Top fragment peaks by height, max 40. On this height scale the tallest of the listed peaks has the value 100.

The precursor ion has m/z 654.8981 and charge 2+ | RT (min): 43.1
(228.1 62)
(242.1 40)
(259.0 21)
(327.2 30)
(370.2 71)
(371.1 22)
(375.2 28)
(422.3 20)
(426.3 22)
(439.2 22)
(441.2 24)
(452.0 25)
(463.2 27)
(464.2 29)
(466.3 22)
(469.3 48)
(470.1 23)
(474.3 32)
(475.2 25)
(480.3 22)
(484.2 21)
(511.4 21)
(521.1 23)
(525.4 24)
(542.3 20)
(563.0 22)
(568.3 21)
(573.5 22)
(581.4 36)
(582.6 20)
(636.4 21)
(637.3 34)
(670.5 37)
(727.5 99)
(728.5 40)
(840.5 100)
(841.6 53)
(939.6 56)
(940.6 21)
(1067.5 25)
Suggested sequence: (+43.01)-VVQVIGPVVDIK
Posterior probability: 0.80
Other possibilities: none in contention
Observed mass: 1307.782 Da
Annotation: 375.2 -> y(3), 474.3 -> y(4), 573.5 -> y(5), 670.5 -> y(6), 727.5 -> y(7), 840.5 -> y(8), 939.6 -> y(9), 1067.5 -> y(10), 242.1 -> b(2), 370.2 -> b(3), 469.3 -> b(4), 441.2 -> a(4), 371.1 -> b(3)+i, 728.5 -> y(7)+i, 841.6 -> y(8)+i, 940.6 -> y(9)+i

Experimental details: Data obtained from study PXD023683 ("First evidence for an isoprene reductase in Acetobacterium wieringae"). The enzyme used for digestion was trypsin. Run on Orbitrap Fusion Lumos, fragmented with HCD. Fragment tolerance: 0.5 m/z.